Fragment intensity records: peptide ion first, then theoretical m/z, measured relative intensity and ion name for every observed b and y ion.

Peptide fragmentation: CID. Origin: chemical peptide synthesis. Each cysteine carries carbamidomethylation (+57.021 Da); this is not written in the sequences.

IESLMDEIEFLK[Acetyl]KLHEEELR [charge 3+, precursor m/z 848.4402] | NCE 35
243.134 2 b2
288.203 3 y2
330.166 3 b3
443.250 1 b4
527.288 2 y8++
546.288 2 y4
612.341 2 y9++
675.331 3 y5
689.317 2 b6
742.417 7 y11++
806.938 7 y12++
812.390 6 y6
818.360 2 b7
863.480 5 y13++
925.474 2 y7
928.002 3 y14++
931.444 1 b8
934.995 2 b15++
985.515 30 y15++
999.516 2 b16++
1051.035 40 y16++
1053.569 5 y8
1107.577 14 y17++
1128.559 14 b18++
1151.093 100 y18++
1207.555 2 b10
1215.615 11 y19++

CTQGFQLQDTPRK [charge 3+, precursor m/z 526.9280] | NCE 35
251.161 7 y4++
262.086 12 b2
372.704 9 y6++
390.144 5 b3
400.267 5 y3
429.246 7 y7++
447.166 2 b4
493.275 9 y8++
501.314 16 y4
566.809 9 y9++
594.234 2 b5
595.320 91 y10++
616.341 9 y5
659.349 100 y11++
709.873 16 y12++
716.836 2 b12++
722.293 5 b6
744.400 7 y6
857.484 2 y7
1078.462 2 b9

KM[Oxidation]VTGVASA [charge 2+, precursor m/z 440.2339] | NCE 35
177.087 23 y2
248.124 13 y3
276.138 1 b2
352.194 8 b7++
375.206 6 b3
395.710 100 b8++
404.214 17 y5
476.254 5 b4
505.262 6 y6
533.275 1 b5
632.344 30 b6
703.381 52 b7
790.413 6 b8

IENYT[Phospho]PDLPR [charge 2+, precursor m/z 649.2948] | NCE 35
243.134 31 b2
272.172 36 y2
357.177 18 b3
385.256 30 y3
389.678 10 y6++
471.210 7 y7++
500.283 11 y4
520.240 19 b4
528.232 67 y8++
592.753 30 y9++
597.336 100 y5
778.349 42 y6
798.307 1 b6
913.334 13 b7
941.413 25 y7
1026.418 12 b8
1055.456 51 y8
1123.471 1 b9

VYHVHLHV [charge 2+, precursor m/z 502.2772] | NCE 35
255.145 19 y2
263.139 5 b2
368.229 10 y3
371.211 100 y6++
400.198 34 b3
443.738 90 b7++
452.743 97 y7++
505.288 2 y4
604.357 29 y5
636.325 8 b5
741.415 28 y6
749.409 16 b6
886.468 2 b7
904.479 2 y7

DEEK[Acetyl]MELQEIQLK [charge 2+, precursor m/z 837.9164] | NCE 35
245.077 2 b2
260.197 12 y2
374.119 7 b3
388.255 49 y3
501.340 41 y4
544.225 41 b4
566.308 1 y9++
630.382 61 y5
644.292 2 b10++
651.360 19 y10++
675.265 36 b5
708.322 2 b11++
715.882 30 y11++
758.441 70 y6
764.864 8 b12++
780.403 4 y12++
804.308 40 b6
871.525 61 y7
917.392 51 b7
1000.567 100 y8
1045.451 34 b8
1131.608 91 y9
1174.493 50 b9
1287.577 98 b10
1301.713 14 y10
1415.636 32 b11
1430.756 2 y11
1528.720 40 b12

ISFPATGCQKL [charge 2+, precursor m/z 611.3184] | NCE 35
201.123 2 b2
260.197 2 y2
303.157 1 y5++
348.192 2 b3
437.726 29 y8++
445.245 2 b4
511.260 100 y9++
516.282 4 b5
545.771 8 b10++
548.286 3 y4
554.776 5 y10++
605.308 2 y5
617.329 1 b6
706.355 11 y6
777.392 6 y7
834.381 2 b8
874.445 80 y8
962.440 5 b9
1021.514 8 y9
1090.535 1 b10
1108.546 4 y10

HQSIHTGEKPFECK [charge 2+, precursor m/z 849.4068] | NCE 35
266.125 17 b2
307.143 15 y2
436.186 14 y3
445.709 2 b8++
466.241 5 b4
558.283 4 b10++
603.300 37 b5
680.307 100 y5
696.339 5 b12++
704.347 21 b6
716.848 4 y12++
776.354 20 b13++
780.877 15 y13++
808.402 33 y6
890.411 31 b8
937.445 5 y7
994.466 40 y8
1018.506 72 b9
1095.514 46 y9
1232.573 46 y10
1262.628 7 b11
1345.657 10 y11
1391.670 26 b12
1432.689 48 y12

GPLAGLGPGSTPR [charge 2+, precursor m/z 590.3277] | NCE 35
268.166 6 b3
272.172 7 y2
339.203 9 b4
373.219 6 y3
396.224 9 b5
456.749 3 y10++
460.251 4 y4
509.308 43 b6
513.291 3 y11++
517.273 2 y5
561.817 4 y12++
566.330 24 b7
614.326 49 y6
671.347 100 y7
720.404 2 b9
784.431 18 y8
807.436 4 b10
841.453 55 y9
908.484 5 b11
912.490 20 y10
1025.574 3 y11